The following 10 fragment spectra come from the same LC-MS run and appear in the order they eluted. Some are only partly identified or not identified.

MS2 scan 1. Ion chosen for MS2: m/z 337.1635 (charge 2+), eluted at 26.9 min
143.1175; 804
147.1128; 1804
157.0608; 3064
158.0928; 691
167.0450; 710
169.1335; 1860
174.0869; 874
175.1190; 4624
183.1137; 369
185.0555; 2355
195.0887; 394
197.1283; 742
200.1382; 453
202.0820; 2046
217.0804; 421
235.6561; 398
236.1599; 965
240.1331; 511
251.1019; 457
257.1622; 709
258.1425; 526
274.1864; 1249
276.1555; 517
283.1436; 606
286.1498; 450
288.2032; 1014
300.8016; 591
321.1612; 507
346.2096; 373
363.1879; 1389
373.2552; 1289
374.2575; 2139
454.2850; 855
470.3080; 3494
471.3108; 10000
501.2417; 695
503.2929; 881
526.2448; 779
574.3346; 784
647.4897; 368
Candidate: none found

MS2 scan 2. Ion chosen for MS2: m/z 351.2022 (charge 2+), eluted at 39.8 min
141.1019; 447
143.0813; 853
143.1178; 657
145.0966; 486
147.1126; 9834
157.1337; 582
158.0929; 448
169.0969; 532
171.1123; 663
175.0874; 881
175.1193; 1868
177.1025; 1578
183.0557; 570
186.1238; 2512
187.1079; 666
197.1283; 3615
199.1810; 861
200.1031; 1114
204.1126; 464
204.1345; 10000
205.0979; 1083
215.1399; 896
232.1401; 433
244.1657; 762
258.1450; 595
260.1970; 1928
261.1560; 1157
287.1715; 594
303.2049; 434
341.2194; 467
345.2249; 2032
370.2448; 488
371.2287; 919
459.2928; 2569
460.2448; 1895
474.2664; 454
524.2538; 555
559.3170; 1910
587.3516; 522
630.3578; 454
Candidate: AAVDLGR
Estimated probability: 0.98
Other possibilities: nothing close
Monoisotopic mass: 700.3868 Da
Labelled peaks:
- 345.2249: y3
- 559.3170: y5
- 460.2448: y4
- 175.1193: y1
- 143.0813: b2
- 630.3578: y6
- 158.0929: y1-NH3
- 232.1401: y2

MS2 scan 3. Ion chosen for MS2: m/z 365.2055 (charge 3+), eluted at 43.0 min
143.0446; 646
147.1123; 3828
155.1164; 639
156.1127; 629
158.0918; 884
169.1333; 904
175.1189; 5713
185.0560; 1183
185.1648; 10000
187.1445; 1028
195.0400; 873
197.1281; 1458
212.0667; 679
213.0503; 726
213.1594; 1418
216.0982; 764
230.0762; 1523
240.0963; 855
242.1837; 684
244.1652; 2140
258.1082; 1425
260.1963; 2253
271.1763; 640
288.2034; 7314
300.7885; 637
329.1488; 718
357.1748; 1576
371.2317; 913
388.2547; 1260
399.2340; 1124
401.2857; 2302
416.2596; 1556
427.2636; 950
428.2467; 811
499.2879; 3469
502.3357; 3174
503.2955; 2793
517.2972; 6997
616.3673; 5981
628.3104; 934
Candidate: unassigned

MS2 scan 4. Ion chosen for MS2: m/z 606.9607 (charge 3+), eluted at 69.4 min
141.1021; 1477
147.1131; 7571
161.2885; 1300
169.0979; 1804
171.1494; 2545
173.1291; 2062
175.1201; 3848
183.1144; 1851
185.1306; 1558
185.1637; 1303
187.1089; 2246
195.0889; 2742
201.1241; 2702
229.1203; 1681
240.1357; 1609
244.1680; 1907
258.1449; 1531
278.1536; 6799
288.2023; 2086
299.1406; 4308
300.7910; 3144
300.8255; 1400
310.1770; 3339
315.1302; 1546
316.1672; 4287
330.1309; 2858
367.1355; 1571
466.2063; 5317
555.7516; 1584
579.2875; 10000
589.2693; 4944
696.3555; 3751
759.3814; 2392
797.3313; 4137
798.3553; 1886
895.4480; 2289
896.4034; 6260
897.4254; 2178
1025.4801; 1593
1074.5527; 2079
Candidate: HNDVIPTM[+15.9949]AQGVTEYK
Estimated probability: 0.90
Other possibilities: nothing close
Monoisotopic mass: 1817.8618 Da
Labelled peaks:
- 579.2875: b5
- 147.1131: y1
- 466.2063: b4
- 696.3555: y6
- 310.1770: y2
- 759.3814: b7-H2O
- 895.4480: y8
- 240.1357: int GVT-H2O
- 367.1355: b3
- 258.1449: int GVT

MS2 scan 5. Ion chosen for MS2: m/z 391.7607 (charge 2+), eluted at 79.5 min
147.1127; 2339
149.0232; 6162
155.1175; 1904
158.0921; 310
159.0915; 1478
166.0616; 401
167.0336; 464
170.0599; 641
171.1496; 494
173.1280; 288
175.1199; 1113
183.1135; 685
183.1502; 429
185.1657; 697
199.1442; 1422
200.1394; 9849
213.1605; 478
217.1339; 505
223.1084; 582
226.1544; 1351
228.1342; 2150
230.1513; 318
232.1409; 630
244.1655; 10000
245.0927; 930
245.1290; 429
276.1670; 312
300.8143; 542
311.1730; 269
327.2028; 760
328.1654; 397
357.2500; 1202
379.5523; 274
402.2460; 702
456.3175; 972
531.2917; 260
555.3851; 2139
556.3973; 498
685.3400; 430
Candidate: NLVVIPK
Estimated probability: 0.75
Other possibilities: something unlisted 0.25
Labelled peaks:
- 244.1655: y2
- 200.1394: a2
- 147.1127: y1
- 228.1342: b2
- 555.3851: y5
- 199.1442: int VV
- 226.1544: y2-H2O
- 357.2500: y3
- 456.3175: y4
- 327.2028: b3
- 185.1657: int LV-CO
- 171.1496: int VV-CO
- 213.1605: int LV

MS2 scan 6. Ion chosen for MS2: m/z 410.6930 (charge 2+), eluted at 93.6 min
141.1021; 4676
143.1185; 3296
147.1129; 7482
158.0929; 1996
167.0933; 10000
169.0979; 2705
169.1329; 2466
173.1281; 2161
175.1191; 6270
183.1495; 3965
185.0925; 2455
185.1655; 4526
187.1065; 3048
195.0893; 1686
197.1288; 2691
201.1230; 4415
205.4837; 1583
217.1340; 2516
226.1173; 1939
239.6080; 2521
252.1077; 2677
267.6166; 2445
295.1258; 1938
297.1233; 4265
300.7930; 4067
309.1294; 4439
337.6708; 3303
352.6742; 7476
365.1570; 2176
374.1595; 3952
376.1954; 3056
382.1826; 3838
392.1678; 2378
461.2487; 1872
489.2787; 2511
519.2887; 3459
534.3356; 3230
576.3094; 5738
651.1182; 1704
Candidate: unknown

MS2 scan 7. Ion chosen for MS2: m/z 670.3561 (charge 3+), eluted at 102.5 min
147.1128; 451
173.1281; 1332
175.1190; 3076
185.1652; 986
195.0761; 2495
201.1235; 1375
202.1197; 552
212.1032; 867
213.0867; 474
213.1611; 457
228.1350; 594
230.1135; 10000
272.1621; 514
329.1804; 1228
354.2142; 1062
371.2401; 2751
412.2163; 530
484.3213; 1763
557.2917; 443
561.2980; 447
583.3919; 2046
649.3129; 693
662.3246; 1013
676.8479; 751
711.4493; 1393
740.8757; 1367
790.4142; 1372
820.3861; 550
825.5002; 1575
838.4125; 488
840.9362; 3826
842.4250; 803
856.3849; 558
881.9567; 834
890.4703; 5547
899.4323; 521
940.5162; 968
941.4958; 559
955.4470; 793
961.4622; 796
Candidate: TVGATVEFTVGDRPVTGFR
Estimated probability: 0.90
Other possibilities: nothing close
Monoisotopic mass: 2008.0378 Da
Labelled peaks:
- 230.1135: int GAT
- 840.9362: y15(2+)
- 175.1190: y1
- 201.1235: b2
- 790.4142: y14(2+)
- 740.8757: y13(2+)
- 173.1281: a2
- 329.1804: b4
- 212.1032: int GAT-H2O
- 228.1350: int VGA
- 412.2163: b5-H2O
- 272.1621: int ATV

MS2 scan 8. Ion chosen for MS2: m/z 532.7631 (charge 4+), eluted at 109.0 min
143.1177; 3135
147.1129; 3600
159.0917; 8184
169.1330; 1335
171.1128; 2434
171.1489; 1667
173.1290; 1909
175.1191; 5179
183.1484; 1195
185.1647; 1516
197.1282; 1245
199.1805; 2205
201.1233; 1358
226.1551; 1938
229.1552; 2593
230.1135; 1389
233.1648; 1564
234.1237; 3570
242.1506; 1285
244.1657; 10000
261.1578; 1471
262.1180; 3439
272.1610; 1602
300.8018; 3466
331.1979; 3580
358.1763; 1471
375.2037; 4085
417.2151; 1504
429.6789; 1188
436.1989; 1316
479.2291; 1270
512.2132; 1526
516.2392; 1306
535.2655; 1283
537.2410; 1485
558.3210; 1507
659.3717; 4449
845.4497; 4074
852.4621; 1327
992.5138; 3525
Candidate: unknown

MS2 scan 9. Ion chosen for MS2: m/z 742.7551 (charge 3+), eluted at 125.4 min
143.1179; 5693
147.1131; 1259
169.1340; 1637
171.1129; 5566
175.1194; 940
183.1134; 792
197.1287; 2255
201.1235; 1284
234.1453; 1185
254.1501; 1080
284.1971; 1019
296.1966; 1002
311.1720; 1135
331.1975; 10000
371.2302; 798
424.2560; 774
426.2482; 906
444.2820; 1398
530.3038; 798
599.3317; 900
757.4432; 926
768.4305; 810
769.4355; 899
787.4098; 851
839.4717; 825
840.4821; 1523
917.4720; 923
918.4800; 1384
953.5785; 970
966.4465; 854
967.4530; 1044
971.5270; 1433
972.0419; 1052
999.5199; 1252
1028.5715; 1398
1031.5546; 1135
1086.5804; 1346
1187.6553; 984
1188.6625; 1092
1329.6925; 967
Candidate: no confident match

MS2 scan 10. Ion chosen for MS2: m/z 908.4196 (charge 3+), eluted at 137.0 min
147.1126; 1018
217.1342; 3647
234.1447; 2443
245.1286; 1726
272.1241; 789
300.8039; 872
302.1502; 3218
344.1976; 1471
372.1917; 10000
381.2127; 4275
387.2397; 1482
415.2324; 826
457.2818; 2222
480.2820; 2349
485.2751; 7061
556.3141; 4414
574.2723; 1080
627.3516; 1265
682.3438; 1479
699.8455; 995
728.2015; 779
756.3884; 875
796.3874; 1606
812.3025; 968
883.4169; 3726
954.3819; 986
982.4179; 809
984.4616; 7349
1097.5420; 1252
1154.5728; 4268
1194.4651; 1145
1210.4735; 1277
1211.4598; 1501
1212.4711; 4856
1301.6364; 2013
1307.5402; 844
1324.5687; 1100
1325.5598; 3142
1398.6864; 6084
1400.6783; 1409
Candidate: unidentified

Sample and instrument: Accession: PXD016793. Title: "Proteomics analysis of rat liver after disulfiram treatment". The sample under study is from Rattus norvegicus. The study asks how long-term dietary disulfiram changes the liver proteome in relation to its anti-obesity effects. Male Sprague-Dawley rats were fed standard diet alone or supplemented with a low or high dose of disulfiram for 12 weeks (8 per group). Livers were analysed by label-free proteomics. Liver homogenized in sodium deoxycholate buffer, reduced/alkylated (TCEP, chloroacetamide), trypsin digested, SDB-RPS StageTip cleanup; nanoLC C18 120 min gradient, Q Exactive HF-X DDA top20 HCD positive mode; MaxQuant LFQ. Sample details: strain: Sprague-Dawley; material: liver; treatment: none (standard diet alone); dose: 0 mg/kg body weight; medium: standard diet; time: 12 weeks. Proteins were digested with trypsin. Dissociation method: HCD.